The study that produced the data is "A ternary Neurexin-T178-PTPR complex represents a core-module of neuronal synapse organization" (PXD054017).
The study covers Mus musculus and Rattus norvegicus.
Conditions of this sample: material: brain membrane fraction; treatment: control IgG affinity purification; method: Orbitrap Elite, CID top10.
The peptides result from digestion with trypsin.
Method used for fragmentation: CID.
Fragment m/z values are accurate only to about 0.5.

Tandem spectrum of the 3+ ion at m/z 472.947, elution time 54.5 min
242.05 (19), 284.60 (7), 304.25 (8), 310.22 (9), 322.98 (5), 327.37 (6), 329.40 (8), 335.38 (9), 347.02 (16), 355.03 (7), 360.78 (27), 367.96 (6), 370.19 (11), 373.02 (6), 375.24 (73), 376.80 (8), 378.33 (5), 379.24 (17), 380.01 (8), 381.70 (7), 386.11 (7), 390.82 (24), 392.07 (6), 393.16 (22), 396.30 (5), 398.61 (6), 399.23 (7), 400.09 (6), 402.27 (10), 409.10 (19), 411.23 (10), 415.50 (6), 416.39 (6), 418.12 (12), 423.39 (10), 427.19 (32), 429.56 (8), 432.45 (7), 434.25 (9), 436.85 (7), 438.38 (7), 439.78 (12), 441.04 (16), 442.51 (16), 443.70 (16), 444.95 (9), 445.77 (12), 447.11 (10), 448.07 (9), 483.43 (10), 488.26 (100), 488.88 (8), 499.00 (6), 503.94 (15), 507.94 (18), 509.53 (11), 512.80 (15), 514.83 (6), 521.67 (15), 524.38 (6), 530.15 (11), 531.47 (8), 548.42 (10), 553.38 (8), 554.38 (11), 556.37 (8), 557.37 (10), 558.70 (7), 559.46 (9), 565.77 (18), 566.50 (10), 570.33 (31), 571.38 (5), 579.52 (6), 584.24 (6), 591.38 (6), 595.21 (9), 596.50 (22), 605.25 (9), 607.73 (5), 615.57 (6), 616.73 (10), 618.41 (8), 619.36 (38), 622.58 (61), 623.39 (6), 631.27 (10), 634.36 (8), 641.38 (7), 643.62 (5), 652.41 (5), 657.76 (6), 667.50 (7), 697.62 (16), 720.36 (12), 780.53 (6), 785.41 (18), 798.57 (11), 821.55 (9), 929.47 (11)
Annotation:
  304.25 y2 +T[Formyl]R
  375.24 y3 +A
  488.26 y4 +L
  619.36 y5 +M
  720.36 y6 +T
  360.78 y6(2+)
  821.55 y7 +T
  411.23 y7(2+)
  524.38 y9(2+) +IL
  652.41 y12(2+) +KGA
  370.19 b4
  483.43 b5 +I
  596.50 b6 +L
  697.62 b7 +T
  798.57 b8 +T
  929.47 b9 +M
  557.37 b11(2+) +LA
Interpretation: LKGAILTTMLAT[Formyl]R - 0.85 or something unlisted - 0.15
Chemical formula: C62H113N17O18S | Bonds covered: 9 of 12 | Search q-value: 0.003 | Stretches of unproven order: K2-A4, T12-R13